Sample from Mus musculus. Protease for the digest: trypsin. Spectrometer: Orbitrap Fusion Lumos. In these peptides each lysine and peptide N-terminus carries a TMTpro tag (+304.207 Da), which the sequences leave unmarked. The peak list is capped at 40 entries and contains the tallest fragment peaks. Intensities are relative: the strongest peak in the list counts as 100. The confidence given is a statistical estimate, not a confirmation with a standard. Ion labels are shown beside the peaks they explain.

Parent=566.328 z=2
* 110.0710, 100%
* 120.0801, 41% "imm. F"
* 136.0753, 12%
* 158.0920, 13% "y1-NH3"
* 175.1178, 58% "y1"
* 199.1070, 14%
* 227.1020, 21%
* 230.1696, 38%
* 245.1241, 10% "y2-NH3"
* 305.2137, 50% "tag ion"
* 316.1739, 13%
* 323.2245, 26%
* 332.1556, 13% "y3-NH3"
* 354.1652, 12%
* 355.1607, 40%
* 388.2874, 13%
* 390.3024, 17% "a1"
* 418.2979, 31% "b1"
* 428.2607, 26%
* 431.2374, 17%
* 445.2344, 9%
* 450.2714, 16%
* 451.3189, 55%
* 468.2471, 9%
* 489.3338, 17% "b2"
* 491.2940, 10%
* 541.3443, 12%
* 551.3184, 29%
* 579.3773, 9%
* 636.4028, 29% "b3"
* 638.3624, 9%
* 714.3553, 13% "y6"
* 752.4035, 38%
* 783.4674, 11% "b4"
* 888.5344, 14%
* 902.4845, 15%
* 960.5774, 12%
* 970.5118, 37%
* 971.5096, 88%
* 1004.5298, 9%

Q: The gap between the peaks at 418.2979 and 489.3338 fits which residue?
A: Gap of 71.0359 observed, consistent with residue mass 71.0371 for alanine (A).

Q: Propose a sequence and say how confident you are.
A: IAFFSSR (good, 95%)

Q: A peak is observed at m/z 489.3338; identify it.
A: The identity of the m/z 489.3338 peak is b2: the first 2 residues (IA), charge 1+.

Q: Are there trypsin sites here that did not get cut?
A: None were missed.

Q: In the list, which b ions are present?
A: b1, b2, b3 and b4.

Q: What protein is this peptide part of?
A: Histone-lysine N-methyltransferase EHMT2 (Ehmt2, Q9Z148), residues 1189 to 1195.